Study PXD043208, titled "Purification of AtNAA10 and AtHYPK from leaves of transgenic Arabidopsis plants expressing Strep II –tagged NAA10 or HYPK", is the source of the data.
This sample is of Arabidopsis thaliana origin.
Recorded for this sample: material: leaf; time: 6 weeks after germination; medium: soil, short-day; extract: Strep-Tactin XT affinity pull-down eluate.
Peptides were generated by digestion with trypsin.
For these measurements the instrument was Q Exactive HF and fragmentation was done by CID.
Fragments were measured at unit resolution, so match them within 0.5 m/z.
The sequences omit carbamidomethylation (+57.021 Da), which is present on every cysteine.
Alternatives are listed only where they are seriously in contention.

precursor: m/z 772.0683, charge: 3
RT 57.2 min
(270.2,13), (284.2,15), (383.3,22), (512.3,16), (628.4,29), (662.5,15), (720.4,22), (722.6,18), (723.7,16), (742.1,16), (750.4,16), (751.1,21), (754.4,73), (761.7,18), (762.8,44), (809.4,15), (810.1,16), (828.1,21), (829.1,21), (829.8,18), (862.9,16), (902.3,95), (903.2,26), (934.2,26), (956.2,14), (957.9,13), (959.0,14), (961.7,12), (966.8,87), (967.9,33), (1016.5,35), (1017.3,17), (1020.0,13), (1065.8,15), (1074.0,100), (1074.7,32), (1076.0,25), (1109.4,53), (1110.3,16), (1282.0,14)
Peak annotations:
284.2 → b(3)
383.3 → b(4)
512.3 → b(5)
722.6 → y(12)++
754.4 → b(7)-H2O
902.3 → y(15)++
961.7 → b(17)-H2O++
966.8 → y(16)++
1016.5 → y(17)++
1074.0 → y(18)++
1109.4 → y(19)++
Shortlist:
1) PADVEFIVNELEIEKNVAER (very likely)
Intensity explained: 48%
Cleavages seen: 6 of 19
Measured neutral mass: 2313.183 Da
Termini: one end was not made by the enzyme
Order not shown by the fragments: F6-V8, N9-R20